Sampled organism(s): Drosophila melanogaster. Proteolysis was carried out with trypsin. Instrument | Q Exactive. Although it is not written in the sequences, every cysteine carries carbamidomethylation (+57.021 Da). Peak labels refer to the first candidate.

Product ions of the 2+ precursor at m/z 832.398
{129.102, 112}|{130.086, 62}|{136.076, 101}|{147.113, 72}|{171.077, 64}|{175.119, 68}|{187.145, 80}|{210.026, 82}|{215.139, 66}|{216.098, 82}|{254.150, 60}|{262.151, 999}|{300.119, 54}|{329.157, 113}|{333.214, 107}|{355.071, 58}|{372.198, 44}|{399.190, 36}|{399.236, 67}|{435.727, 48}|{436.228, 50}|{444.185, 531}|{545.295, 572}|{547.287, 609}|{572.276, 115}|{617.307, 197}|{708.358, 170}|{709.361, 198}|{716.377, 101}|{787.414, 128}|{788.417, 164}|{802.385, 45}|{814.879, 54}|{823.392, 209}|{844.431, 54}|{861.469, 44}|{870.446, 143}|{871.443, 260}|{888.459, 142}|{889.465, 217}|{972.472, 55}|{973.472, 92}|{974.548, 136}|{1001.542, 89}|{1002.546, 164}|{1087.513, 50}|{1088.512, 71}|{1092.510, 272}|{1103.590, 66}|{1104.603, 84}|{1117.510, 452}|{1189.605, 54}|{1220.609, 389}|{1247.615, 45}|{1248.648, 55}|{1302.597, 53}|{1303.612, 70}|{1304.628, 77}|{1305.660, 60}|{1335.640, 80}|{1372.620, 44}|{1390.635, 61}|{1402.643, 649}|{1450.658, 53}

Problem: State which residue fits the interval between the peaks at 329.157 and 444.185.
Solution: Observed difference: 115.028. Matching residue: aspartate (D). Residue mass: 115.027.

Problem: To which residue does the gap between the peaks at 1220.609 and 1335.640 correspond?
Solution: Delta = 115.031; match: aspartate (D) (residue mass 115.027).

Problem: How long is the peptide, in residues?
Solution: The peptide is 14 residues long.

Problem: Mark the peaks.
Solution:
* 175.12 = y1
* 262.15 = y2
* 329.16 = b3
* 444.19 = b4
* 547.29 = y5
* 572.28 = b5
* 823.39 = prec-H2O^2+
* 1092.51 = y9
* 1117.51 = b9
* 1220.61 = y10
* 1335.64 = y11
* 1402.64 = b12
* 1450.66 = y12

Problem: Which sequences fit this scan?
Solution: GRDDKPWFDGLDSR
Probability: 0.99